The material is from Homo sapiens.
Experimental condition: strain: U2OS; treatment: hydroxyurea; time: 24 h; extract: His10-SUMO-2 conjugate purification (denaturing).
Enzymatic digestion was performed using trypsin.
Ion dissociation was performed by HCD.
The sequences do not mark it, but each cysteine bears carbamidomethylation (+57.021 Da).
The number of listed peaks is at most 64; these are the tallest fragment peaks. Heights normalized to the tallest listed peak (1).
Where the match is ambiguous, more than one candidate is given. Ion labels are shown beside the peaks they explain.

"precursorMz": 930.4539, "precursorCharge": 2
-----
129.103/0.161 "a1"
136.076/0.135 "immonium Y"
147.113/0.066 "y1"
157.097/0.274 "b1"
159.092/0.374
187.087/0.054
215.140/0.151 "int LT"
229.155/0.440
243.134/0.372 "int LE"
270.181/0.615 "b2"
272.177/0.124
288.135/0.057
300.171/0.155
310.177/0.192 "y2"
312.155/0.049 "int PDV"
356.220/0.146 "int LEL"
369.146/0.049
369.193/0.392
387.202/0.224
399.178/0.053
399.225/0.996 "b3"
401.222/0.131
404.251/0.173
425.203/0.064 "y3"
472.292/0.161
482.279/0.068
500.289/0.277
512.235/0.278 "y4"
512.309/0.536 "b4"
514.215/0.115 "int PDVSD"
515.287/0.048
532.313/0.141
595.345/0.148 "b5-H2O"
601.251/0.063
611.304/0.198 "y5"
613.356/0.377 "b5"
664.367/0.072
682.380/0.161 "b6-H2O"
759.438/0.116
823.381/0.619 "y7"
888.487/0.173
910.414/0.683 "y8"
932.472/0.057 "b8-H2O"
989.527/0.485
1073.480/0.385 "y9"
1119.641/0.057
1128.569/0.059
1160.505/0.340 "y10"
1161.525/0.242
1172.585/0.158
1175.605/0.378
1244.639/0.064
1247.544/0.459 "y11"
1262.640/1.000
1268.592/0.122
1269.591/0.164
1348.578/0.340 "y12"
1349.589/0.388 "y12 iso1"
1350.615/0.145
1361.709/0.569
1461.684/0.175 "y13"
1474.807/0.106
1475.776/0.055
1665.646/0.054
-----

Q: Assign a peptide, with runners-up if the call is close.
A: [+43.0058]-LLELTSSYSPDVSDYK
Confidence in the match: 99%
Likely interfering peptide: VTWLVSWTENIQGSIK/2 at m/z 931.00, with b3 387.202, y4 404.251, b4 500.289, y7 759.438, y9 989.527, y10 1175.605, y11 1262.640, y12 1361.709